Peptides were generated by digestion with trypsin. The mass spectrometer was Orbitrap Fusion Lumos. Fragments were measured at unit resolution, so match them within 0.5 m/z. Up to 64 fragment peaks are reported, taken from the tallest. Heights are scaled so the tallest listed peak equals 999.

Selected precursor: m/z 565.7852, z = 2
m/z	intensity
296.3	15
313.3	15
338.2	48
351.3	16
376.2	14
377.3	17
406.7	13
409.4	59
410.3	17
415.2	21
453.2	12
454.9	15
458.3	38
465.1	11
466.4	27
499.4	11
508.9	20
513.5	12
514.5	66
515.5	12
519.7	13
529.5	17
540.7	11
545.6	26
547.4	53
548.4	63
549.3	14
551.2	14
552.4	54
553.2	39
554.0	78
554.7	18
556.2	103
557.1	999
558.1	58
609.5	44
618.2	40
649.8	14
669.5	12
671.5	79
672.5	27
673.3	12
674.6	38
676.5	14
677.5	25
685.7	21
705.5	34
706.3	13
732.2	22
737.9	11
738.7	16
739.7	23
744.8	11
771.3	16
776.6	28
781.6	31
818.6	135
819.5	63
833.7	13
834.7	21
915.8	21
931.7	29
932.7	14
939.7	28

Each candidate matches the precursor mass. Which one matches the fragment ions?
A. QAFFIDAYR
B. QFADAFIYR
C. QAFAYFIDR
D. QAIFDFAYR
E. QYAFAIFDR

D. Matched b and y ions per candidate: 4 for A, 2 for B, 2 for C, 8 for D and 0 for E.

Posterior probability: 0.99
Peaks accounted for: {"y2": 338.2, "y3": 409.4, "y3+i": 410.3, "y7(2+)": 466.4, "prec-H2O(2+)": 557.1, "y5": 671.5, "y5+i": 672.5, "b6-NH3": 705.5, "b7-NH3": 776.6, "y6": 818.6, "y6+i": 819.5, "y7": 931.7, "y7+i": 932.7, "b8-NH3": 939.7}